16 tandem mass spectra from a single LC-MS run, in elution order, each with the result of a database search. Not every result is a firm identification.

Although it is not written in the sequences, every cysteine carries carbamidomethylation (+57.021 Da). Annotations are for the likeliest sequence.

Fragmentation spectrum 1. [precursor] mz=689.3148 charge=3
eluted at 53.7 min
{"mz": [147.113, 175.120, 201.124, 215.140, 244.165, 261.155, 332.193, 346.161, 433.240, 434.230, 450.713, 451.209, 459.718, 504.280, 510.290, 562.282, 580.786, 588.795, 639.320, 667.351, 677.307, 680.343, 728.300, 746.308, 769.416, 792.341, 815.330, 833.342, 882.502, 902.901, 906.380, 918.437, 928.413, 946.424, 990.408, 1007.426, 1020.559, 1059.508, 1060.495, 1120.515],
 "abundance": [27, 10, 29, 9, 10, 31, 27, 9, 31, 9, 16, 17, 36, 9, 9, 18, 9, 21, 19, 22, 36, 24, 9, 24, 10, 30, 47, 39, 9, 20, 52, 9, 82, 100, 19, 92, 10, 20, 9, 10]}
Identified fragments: 147.11 -> y1, 201.12 -> int SI, 215.14 -> int IT, 261.16 -> y2, 332.19 -> y3, 433.24 -> y4, 562.28 -> y5, 580.79 -> b11^2, 677.31 -> y6, 728.30 -> b7-H2O, 746.31 -> b7, 792.34 -> y7, 815.33 -> b8-H2O, 833.34 -> b8, 906.38 -> y8, 928.41 -> b9-H2O, 946.42 -> b9, 990.41 -> y9-NH3, 1007.43 -> y9, 1059.51 -> b10, 1120.52 -> y10
Interpretation: FGSSHTESIITNDDETANK
Probability correct: 0.99
Precursor neutral mass: 2064.923 Da
Order taken from the database: F1-E7

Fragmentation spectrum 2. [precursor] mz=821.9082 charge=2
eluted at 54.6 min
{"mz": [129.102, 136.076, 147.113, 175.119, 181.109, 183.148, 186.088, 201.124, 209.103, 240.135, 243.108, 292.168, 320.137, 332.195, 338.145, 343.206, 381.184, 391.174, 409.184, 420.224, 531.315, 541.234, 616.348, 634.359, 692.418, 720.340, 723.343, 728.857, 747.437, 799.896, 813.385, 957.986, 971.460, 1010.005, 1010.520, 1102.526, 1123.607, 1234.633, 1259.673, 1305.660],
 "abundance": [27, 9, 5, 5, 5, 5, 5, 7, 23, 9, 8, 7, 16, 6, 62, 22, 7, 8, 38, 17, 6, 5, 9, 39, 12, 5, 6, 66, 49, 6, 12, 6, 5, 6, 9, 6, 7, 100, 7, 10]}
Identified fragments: 175.12 -> y1, 181.11 -> int AH-CO, 209.10 -> int AH, 320.14 -> b3-H2O, 338.15 -> b3, 343.21 -> y3, 381.18 -> a4, 391.17 -> b4-H2O, 409.18 -> b4, 692.42 -> y6, 813.39 -> prec-NH3^2, 1234.63 -> y12, 1305.66 -> y13
Interpretation: EAHAPGMAADIHVPAR
Probability correct: 0.90
Precursor neutral mass: 1641.802 Da
Order taken from the database: E1-H3, P5-D10, I11-V13, P14-A15

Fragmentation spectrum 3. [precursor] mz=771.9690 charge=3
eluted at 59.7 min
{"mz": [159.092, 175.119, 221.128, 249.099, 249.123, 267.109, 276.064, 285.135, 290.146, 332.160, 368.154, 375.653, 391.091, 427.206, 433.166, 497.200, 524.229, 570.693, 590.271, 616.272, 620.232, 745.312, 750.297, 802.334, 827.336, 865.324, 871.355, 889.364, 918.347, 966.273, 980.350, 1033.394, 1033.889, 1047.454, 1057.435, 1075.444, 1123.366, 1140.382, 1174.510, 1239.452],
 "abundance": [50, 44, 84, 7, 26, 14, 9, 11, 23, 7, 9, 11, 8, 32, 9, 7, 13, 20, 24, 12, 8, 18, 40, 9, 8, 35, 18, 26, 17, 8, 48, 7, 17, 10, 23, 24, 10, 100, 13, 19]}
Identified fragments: 159.09 -> imm W, 175.12 -> y1, 221.13 -> a2, 249.10 -> int EH-H2O, 249.12 -> b2, 267.11 -> int EH, 276.06 -> int CD, 290.15 -> y2, 332.16 -> b3-H2O, 368.15 -> int TEH, 375.65 -> y5^2, 391.09 -> int CDD, 427.21 -> y3, 433.17 -> y6^2, 497.20 -> int TEHE, 570.69 -> y8^2, 590.27 -> y4, 616.27 -> b5, 620.23 -> y9^2, 745.31 -> b6, 750.30 -> y5, 802.33 -> b7, 865.32 -> y6, 871.36 -> b8-H2O, 889.36 -> b8, 918.35 -> y14^2, 980.35 -> y7, 1033.39 -> y16^2, 1033.89 -> y16^2+i, 1047.45 -> a9, 1057.44 -> b9-H2O, 1075.44 -> b9, 1123.37 -> y8-NH3, 1140.38 -> y8, 1174.51 -> b10, 1239.45 -> y9
Interpretation: TFTEHEGSWVCDDCYHDR
Probability correct: 0.99
Precursor neutral mass: 2312.885 Da
Order taken from the database: T1-F2, T3-E4

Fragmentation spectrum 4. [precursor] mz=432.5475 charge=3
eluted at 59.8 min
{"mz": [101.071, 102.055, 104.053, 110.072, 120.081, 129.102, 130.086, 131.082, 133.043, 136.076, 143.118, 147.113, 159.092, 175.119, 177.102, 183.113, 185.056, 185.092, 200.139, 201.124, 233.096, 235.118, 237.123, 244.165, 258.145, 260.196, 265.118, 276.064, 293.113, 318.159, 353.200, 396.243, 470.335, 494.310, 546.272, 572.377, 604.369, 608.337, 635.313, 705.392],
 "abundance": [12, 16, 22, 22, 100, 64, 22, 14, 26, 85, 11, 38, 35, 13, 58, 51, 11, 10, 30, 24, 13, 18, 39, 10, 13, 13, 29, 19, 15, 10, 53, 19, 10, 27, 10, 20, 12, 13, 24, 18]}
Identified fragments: 102.06 -> imm E, 120.08 -> imm F, 129.10 -> y1-H2O, 130.09 -> y1-NH3, 147.11 -> y1, 159.09 -> imm W, 177.10 -> a2, 258.15 -> y2-H2O, 546.27 -> y9^2
Interpretation: GFWDKESAVEK
Probability correct: 0.60
Not ruled out: another sequence or form, probability 0.40
Precursor neutral mass: 1294.621 Da

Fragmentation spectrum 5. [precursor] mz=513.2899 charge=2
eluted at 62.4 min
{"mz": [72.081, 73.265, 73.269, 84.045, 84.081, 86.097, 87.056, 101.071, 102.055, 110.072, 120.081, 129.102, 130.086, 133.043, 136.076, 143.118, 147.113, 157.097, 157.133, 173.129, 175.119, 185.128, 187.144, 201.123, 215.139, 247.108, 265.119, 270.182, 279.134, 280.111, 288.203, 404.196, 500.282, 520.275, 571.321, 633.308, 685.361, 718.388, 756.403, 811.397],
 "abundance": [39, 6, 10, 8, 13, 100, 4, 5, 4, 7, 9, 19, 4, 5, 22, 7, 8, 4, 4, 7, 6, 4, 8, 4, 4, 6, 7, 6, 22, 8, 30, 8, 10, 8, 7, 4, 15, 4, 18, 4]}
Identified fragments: 72.08 -> imm V, 86.10 -> imm L/I, 87.06 -> imm N, 129.10 -> a2, 157.10 -> b2, 157.13 -> int IA-CO, 175.12 -> y1, 185.13 -> int IA, 270.18 -> b3, 288.20 -> y2, 500.28 -> y4, 571.32 -> y5, 685.36 -> y6, 756.40 -> y7
Interpretation: VGIANAPDIR
Probability correct: 0.99
Precursor neutral mass: 1024.565 Da
Order taken from the database: V1-G2, P7-D8

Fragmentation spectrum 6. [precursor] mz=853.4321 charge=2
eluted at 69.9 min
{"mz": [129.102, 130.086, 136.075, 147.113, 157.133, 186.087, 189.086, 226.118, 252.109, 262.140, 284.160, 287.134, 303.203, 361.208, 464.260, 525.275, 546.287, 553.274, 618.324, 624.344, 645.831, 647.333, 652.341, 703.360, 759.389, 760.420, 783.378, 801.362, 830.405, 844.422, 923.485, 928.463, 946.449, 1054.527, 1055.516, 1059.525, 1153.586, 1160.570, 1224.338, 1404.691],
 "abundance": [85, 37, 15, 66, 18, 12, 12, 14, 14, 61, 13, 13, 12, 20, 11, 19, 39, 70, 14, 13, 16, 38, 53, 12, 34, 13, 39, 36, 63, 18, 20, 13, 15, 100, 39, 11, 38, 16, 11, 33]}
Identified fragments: 129.10 -> y1-H2O, 130.09 -> y1-NH3, 136.08 -> imm Y, 147.11 -> y1, 186.09 -> int GQ, 189.09 -> b2, 252.11 -> int GGH, 262.14 -> y2, 284.16 -> b3-H2O, 287.13 -> int TGQ, 361.21 -> y3, 525.28 -> a6, 546.29 -> y5, 553.27 -> b6, 624.34 -> a7, 645.83 -> y11^2, 647.33 -> y6, 652.34 -> b7, 759.39 -> y14^2, 760.42 -> y7, 783.38 -> b8, 844.42 -> prec-H2O^2, 923.49 -> y8, 946.45 -> b9, 1054.53 -> y9, 1059.53 -> b10, 1153.59 -> y10, 1160.57 -> b11, 1404.69 -> y13
Interpretation: STIGGHVMYLTGQVDK
Probability correct: 0.99
Precursor neutral mass: 1704.850 Da
Order taken from the database: S1-T2, G12-Q13

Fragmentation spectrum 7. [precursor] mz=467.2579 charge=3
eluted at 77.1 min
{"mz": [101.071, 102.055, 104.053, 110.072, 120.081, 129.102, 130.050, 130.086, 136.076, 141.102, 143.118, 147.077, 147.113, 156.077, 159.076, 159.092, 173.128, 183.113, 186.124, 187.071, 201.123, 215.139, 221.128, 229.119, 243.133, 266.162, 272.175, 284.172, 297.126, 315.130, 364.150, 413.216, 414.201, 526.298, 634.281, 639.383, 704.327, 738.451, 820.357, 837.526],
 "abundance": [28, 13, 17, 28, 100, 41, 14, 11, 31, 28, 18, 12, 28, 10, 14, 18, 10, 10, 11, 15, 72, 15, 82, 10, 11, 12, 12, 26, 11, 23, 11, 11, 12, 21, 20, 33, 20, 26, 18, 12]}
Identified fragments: 101.07 -> imm Q, 102.06 -> imm E, 110.07 -> imm H, 120.08 -> imm F, 129.10 -> y1-H2O, 130.09 -> y1-NH3, 147.11 -> y1, 159.08 -> int DA-CO, 187.07 -> int DA, 215.14 -> int LE-CO, 221.13 -> a2, 243.13 -> int LE, 266.16 -> y2-H2O, 284.17 -> y2, 315.13 -> int DAQ, 364.15 -> b3, 413.22 -> y3, 414.20 -> int DAQV, 526.30 -> y4, 639.38 -> y5, 738.45 -> y6, 837.53 -> y7
Interpretation: TFDAQVVILEHK
Probability correct: 0.99
Precursor neutral mass: 1398.752 Da
Order taken from the database: T1-D3, A4-Q5

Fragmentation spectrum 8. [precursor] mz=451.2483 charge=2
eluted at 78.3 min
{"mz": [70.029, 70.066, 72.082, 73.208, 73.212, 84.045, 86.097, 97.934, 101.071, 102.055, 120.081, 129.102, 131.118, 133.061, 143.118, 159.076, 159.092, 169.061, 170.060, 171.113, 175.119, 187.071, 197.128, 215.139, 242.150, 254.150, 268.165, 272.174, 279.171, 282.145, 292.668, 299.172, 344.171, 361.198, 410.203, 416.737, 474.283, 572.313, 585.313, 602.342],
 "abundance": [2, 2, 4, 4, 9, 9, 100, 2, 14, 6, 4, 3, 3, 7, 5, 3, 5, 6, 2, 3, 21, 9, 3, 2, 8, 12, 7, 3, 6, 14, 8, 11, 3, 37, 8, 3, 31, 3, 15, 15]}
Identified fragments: 84.05 -> imm E-H2O, 86.10 -> imm L/I, 101.07 -> imm Q, 102.06 -> a1, 143.12 -> int GL-CO, 159.08 -> a2, 159.09 -> imm W, 169.06 -> b2-H2O, 171.11 -> int GL, 175.12 -> y1, 187.07 -> b2, 242.15 -> int LQ, 282.15 -> b3-H2O, 299.17 -> int GLQ, 344.17 -> y2-NH3, 361.20 -> y2, 410.20 -> b4-H2O, 474.28 -> y3, 585.31 -> y4-NH3, 602.34 -> y4
Interpretation: EGLQIWR
Probability correct: 0.99
Precursor neutral mass: 900.482 Da
Order taken from the database: E1-G2

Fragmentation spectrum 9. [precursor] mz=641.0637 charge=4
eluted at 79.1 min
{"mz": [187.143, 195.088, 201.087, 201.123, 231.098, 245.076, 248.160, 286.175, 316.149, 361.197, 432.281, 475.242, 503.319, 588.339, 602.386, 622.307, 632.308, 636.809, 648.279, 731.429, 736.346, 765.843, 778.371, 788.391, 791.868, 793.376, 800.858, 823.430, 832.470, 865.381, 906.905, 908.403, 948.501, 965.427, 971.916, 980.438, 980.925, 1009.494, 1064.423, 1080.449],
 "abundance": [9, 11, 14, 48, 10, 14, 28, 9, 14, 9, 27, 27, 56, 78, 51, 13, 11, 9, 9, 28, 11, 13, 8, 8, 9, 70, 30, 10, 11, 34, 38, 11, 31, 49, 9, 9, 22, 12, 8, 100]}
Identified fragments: 201.09 -> b2, 248.16 -> y2, 286.18 -> int ALT, 432.28 -> y4, 503.32 -> y5, 602.39 -> y6, 636.81 -> prec-NH3^4, 731.43 -> y7, 800.86 -> b15^2, 832.47 -> y8, 865.38 -> b16^2, 906.91 -> b17-H2O^2, 971.92 -> b18-NH3^2, 980.44 -> b18^2
Interpretation: AEDELKNANDRADSAETEVAALTK
Probability correct: 0.90
Precursor neutral mass: 2560.226 Da
Order taken from the database: A1-E2, D3-A15, A21-L22, T23-K24

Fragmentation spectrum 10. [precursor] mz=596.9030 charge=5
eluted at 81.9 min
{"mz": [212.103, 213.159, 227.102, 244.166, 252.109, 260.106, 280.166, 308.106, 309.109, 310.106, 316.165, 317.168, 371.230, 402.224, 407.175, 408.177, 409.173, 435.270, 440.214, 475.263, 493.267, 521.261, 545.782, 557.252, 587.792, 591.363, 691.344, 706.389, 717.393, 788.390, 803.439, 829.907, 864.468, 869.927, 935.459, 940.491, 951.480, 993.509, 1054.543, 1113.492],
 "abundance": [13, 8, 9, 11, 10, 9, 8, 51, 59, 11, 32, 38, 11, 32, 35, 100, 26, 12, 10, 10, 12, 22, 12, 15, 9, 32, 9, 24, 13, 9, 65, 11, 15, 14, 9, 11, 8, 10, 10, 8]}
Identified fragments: 402.22 -> y7^2, 435.27 -> y3, 440.21 -> int PNLD, 557.25 -> b10^2, 591.36 -> y5, 706.39 -> y6, 803.44 -> y7, 869.93 -> b16^2, 1113.49 -> b10
Interpretation: LADKHTSDMNPEKVTAPNLDPDGVFIR
Probability correct: 0.60
Not ruled out: another sequence or form, probability 0.40
Precursor neutral mass: 2979.479 Da

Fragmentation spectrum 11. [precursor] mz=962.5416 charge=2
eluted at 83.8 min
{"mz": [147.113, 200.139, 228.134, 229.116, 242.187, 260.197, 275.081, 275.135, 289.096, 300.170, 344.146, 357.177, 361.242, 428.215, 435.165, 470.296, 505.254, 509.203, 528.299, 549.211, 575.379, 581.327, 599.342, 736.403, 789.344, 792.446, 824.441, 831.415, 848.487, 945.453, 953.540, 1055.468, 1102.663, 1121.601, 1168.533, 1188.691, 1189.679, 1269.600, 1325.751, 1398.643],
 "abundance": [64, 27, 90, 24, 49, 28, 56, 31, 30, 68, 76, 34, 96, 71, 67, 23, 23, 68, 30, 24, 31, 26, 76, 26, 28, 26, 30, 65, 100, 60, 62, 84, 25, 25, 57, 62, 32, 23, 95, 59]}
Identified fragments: 147.11 -> y1, 229.12 -> b2, 242.19 -> y2-H2O, 260.20 -> y2, 357.18 -> int QLD, 361.24 -> y3, 470.30 -> b4, 575.38 -> y5, 581.33 -> b5-H2O, 599.34 -> b5, 736.40 -> b6, 824.44 -> b15-NH3^2, 848.49 -> y15^2, 953.54 -> prec-H2O^2, 1121.60 -> b10, 1188.69 -> y11, 1325.75 -> y12
Interpretation: LDIKEHSGLQLDTLTLK
Probability correct: 0.99
Precursor neutral mass: 1923.069 Da
Order taken from the database: L1-D2, I3-K4, S7-Q10, L11-D12, T13-L14

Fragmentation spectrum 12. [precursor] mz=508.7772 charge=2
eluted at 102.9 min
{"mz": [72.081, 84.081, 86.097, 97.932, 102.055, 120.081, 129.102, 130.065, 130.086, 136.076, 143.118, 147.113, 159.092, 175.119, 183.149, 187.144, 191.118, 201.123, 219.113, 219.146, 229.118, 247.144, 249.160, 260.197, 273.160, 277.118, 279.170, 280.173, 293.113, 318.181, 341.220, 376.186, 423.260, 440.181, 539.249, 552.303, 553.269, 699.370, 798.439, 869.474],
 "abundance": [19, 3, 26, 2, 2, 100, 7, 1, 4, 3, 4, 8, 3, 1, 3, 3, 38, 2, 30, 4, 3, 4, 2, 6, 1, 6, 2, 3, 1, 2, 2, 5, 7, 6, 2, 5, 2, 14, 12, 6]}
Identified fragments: 72.08 -> imm V, 84.08 -> imm K-NH3, 86.10 -> imm L/I, 102.06 -> imm E, 120.08 -> imm F, 129.10 -> y1-H2O, 130.09 -> y1-NH3, 136.08 -> imm Y, 147.11 -> y1, 191.12 -> a2, 219.11 -> b2, 247.14 -> int VF, 260.20 -> y2, 277.12 -> int FE, 293.11 -> int EY, 318.18 -> b3, 376.19 -> int VFE, 423.26 -> y3, 440.18 -> int FEY, 539.25 -> int VFEY, 552.30 -> y4, 553.27 -> int FEYL, 699.37 -> y5, 798.44 -> y6, 869.47 -> y7
Interpretation: FAVFEYLK
Probability correct: 0.99
Precursor neutral mass: 1015.540 Da
Order taken from the database: none

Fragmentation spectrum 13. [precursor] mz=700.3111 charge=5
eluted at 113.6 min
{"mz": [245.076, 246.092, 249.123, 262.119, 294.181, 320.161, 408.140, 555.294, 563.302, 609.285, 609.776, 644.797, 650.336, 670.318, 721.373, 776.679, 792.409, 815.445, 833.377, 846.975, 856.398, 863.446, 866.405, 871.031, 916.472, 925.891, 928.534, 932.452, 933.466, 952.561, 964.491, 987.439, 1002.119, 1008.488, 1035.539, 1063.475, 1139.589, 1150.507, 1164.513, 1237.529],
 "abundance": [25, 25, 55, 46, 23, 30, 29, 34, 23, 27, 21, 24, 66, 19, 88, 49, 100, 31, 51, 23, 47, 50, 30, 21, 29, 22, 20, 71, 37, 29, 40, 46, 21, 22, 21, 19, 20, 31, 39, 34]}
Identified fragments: 249.12 -> b2, 294.18 -> y2, 320.16 -> int YVG, 408.14 -> int DEY, 555.29 -> y4, 670.32 -> y5, 776.68 -> y18^3, 833.38 -> y20^3, 856.40 -> y6, 866.41 -> y21^3, 925.89 -> y14^2, 987.44 -> y7, 1002.12 -> y24^3, 1150.51 -> y8, 1164.51 -> y18^2, 1237.53 -> y9
Interpretation: TFNMDEYVGLPKDHPESYHSYMWDNFFK
Probability correct: 0.90
Precursor neutral mass: 3496.519 Da
Order taken from the database: T1-F2, N3-M4, D5-Y7, G9-L10, P11-H14, P15-H19, N25-F26, F27-K28

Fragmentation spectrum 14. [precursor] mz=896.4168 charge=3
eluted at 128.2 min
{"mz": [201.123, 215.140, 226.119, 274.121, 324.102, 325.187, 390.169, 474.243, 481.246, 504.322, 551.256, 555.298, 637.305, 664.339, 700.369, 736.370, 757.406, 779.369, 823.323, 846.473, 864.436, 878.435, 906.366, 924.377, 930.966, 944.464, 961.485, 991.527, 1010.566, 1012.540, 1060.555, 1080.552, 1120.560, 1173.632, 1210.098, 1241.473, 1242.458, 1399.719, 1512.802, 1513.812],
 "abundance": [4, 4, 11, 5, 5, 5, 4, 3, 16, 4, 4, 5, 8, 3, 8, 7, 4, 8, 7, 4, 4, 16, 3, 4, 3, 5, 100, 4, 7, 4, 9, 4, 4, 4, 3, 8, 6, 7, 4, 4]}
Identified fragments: 215.14 -> int IT, 226.12 -> int PQ, 274.12 -> int LC, 324.10 -> b2, 325.19 -> int VPQ, 474.24 -> y4, 481.25 -> y8^2, 637.31 -> y5, 736.37 -> y6, 823.32 -> b7, 864.44 -> y7, 906.37 -> b8-H2O, 924.38 -> b8, 944.46 -> y8-NH3, 961.49 -> y8, 1060.56 -> y9, 1173.63 -> y10, 1241.47 -> b11
Interpretation: YCVGDDITMADLCLVPQVYNANR
Probability correct: 0.99
Precursor neutral mass: 2686.229 Da
Order taken from the database: Y1-C2, V3-I7, M9-D11, L12-C13, N20-R23

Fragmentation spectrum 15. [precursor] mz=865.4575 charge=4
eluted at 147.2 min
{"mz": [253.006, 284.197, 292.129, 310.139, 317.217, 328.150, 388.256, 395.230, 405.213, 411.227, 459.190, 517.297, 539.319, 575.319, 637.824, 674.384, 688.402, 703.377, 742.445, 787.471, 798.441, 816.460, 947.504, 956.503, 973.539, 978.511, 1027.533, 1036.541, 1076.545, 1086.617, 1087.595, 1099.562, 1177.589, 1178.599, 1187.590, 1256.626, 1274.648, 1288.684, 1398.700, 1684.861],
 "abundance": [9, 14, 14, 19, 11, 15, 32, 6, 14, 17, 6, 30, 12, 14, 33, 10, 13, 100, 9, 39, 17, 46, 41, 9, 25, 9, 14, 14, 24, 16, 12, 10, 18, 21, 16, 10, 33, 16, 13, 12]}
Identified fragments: 284.20 -> b3, 292.13 -> int YQ, 310.14 -> int EPT-H2O, 317.22 -> y3, 328.15 -> int EPT, 388.26 -> y4, 405.21 -> int LYQ, 459.19 -> int PTEM, 517.30 -> y5, 575.32 -> b5, 637.82 -> y11^2, 688.40 -> b6, 703.38 -> y6, 787.47 -> b7, 816.46 -> y7, 947.50 -> y8, 956.50 -> b9-NH3, 973.54 -> b9, 1027.53 -> y19-H2O^2, 1036.54 -> y19^2, 1076.55 -> y9, 1086.62 -> b10, 1177.59 -> y10, 1178.60 -> y22-NH3^2, 1256.63 -> y11-H2O, 1274.65 -> y11, 1288.68 -> b12, 1684.86 -> y15
Interpretation: LGLYQLVGEISDVGTTKPIAEPTEMLWEAGIK
Probability correct: 0.99
Precursor neutral mass: 3457.801 Da
Order taken from the database: L1-L3, Y4-Q5, G8-E9, S11-D12, G14-K17, P18-E21, G30-K32

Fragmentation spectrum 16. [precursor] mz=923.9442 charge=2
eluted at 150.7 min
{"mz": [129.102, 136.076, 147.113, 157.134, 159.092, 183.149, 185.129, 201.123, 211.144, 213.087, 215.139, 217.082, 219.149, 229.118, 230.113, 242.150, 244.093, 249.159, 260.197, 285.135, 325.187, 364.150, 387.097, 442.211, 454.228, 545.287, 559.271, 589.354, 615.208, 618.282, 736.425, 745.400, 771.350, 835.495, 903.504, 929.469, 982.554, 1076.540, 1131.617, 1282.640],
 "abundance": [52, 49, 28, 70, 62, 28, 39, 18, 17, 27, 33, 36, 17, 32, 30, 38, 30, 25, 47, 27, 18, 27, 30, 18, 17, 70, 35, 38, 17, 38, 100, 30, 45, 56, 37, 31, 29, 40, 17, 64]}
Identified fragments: 159.09 -> imm W, 217.08 -> y2-H2O, 285.14 -> b2, 325.19 -> int PLN, 454.23 -> int PLNE, 559.27 -> y5, 618.28 -> b4, 771.35 -> y7, 929.47 -> b7, 1076.54 -> b8
Interpretation: HFWFPTLFPDPLNES
Probability correct: 0.90
Precursor neutral mass: 1845.874 Da
Order taken from the database: H1-F2, W3-F4, P5-L7, P9-D10, P11-S15

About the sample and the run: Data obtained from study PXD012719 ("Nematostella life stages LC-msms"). The sample was sourced from Nematostella vectensis. The proteins underwent trypsin digestion. Instrument used: Q Exactive. Fragmentation used: HCD.